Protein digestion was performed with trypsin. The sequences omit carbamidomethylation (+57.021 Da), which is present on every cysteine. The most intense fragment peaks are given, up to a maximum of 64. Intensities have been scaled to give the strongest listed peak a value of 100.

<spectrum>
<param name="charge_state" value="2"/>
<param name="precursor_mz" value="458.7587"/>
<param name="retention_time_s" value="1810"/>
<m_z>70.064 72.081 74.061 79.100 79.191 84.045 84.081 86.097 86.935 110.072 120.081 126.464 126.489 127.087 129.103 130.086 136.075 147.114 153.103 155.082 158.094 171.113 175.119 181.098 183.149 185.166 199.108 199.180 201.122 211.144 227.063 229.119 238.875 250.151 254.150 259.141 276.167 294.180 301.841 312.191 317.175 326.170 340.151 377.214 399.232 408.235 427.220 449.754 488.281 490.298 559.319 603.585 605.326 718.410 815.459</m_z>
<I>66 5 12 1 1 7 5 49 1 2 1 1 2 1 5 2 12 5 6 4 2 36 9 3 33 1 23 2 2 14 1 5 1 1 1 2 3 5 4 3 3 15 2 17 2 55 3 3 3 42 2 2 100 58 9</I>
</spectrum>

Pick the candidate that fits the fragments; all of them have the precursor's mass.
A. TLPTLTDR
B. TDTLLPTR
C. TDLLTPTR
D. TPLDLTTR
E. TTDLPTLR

It's D: TPLDLTTR. Matches among the b and y ions: 5 for A, 4 for B, 5 for C, 11 for D and 3 for E.

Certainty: 0.99
Fragment matches: 175.12 -> y1 | 276.17 -> y2 | 377.21 -> y3 | 490.30 -> y4 | 605.33 -> y5 | 718.41 -> y6 | 815.46 -> y7 | 408.24 -> y7^2 | 199.11 -> b2 | 312.19 -> b3 | 427.22 -> b4 | 158.09 -> y1-NH3 | 259.14 -> y2-NH3 | 399.23 -> y7-H2O^2 | 181.10 -> b2-H2O | 294.18 -> b3-H2O | 74.06 -> a1 | 171.11 -> a2 | 449.75 -> prec-H2O^2 | 183.15 -> internal-PL-CO | 201.12 -> internal-LD-CO | 211.14 -> internal-PL | 229.12 -> internal-LD | 326.17 -> internal-PLD | 70.06 -> immonium P | 86.10 -> immonium L/I